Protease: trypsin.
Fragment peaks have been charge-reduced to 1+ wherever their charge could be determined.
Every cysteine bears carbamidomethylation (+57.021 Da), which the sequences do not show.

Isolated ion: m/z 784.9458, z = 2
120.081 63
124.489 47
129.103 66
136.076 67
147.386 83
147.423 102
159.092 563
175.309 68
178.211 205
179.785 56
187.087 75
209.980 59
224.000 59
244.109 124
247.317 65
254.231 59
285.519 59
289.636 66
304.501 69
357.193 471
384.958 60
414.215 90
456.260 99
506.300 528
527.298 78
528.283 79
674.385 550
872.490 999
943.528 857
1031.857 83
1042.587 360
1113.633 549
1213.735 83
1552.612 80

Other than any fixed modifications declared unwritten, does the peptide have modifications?
No.

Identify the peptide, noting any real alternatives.
LGWVAVAPTPAPYVK [almost certain, 99%]

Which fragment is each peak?
y1-H2O at 129.103 | Imm-Y at 136.076 | Imm-W at 159.092 | internal-GW at 244.109 | b3 at 357.193 | internal-GWVA at 414.215 | b4 at 456.260 | y4 at 506.300 | b5 at 527.298 | internal-PAPYV at 528.283 | y6 at 674.385 | y8 at 872.490 | y9 at 943.528 | y10 at 1042.587 | y11 at 1113.633

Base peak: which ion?
mz=872.490; ion=y8; description=the last 8 residues (PTPAPYVK), charge 1+

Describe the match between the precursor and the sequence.
Theory gives m/z 784.9454; the error is then +0.5 ppm.